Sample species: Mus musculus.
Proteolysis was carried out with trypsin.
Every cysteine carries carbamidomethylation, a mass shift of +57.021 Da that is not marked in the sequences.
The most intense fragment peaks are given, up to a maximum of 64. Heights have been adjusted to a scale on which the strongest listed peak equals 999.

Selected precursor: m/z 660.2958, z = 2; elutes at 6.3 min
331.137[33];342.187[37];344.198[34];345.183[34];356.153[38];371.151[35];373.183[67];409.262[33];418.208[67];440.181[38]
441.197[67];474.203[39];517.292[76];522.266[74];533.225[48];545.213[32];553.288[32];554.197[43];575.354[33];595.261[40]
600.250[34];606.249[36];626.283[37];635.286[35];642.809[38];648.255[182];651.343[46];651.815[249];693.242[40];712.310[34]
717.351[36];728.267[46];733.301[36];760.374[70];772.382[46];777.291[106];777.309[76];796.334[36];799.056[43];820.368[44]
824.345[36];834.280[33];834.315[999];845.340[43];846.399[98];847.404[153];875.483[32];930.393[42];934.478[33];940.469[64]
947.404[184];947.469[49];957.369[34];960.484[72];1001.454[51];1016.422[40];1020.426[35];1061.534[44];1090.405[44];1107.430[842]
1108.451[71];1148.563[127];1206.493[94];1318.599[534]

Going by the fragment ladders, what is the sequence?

A neutral mass of 1318.577 Da follows from the precursor at m/z 660.2958 with charge 2+.

y series, C-terminal end first, starting from the mass of water plus a proton (19.018):
y? 418.208: +399.190 = a gap that this step does not resolve
y? 533.225: +115.017 = D
y? 648.255: +115.030 = D
y? 777.309: +129.054 = E
y? 834.315: +57.006 = G
y? 947.404: +113.089 = L/I
y? 1107.430: +160.026 = C(+57.02)
y? 1206.493: +99.063 = V
Gap between the last y ion and the whole peptide (MH+): 113.09 = L/I

These singly charged ions give only part of the sequence: LVCLGEDD(399.190 Da). Each L may be isoleucine.

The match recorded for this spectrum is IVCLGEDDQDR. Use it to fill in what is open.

- QDR: calculated 399.187, observed 399.190
Total: 1318.582 Da calculated, 1318.577 Da from the precursor.

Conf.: 99%
Peaks accounted for: 418.21 [y3] | 533.23 [y4] | 648.26 [y5] | 777.31 [y6] | 834.32 [y7] | 947.40 [y8] | 474.20 [y8²⁺] | 1107.43 [y9] | 1206.49 [y10] | 373.18 [b3] | 930.39 [y8-NH3] | 1090.41 [y9-NH3] | 545.21 [y9-H2O²⁺]